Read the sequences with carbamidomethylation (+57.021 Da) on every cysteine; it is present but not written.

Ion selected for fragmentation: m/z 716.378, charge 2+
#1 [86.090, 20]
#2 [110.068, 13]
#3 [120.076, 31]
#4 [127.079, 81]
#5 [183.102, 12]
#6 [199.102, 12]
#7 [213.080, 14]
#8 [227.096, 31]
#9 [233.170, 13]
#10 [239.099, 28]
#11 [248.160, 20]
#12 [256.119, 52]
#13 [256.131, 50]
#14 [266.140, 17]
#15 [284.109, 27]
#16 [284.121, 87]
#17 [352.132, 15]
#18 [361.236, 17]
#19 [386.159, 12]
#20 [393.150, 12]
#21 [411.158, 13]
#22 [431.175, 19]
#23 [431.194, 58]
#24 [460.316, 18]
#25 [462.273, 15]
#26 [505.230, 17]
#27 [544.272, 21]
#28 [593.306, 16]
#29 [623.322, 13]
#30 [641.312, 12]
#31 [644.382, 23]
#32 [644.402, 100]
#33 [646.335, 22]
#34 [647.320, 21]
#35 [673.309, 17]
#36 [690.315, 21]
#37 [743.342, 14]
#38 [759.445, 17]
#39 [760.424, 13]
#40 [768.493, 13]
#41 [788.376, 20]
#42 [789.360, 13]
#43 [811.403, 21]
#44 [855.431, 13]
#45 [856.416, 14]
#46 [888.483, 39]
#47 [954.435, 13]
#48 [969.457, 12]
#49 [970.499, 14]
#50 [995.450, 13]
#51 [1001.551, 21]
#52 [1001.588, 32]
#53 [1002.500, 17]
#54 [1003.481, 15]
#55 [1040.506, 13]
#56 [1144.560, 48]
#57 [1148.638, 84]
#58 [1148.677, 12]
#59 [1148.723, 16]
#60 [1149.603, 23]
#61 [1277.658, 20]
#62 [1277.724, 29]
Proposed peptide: FEGPLLQQGVGMR [90%]
Molecular formula: C63H102N18O18S
Calculated monoisotopic mass: 1430.7340 Da
Intensity explained: 11%
Bonds covered: 4 of 12
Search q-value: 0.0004
Taxon: Homo sapiens
Peak labels:
  431.19 b4+
  888.48 y8+
  544.27 b5+
  647.32 y6+
  1001.55 y9+
  970.50 b9+

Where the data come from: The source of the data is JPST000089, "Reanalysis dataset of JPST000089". Sample origin: Homo sapiens. Peptides were identified with three search engines combined by a search-engine-independent score at 1% false discovery rate. Runs appear to be repeated analyses of one cell line without experimental groups. Experimental condition: strain: TIG-120; material: dermal fibroblast cells. Protease for the digest: trypsin. Tandem mass spectra were obtained on TripleTOF 5600.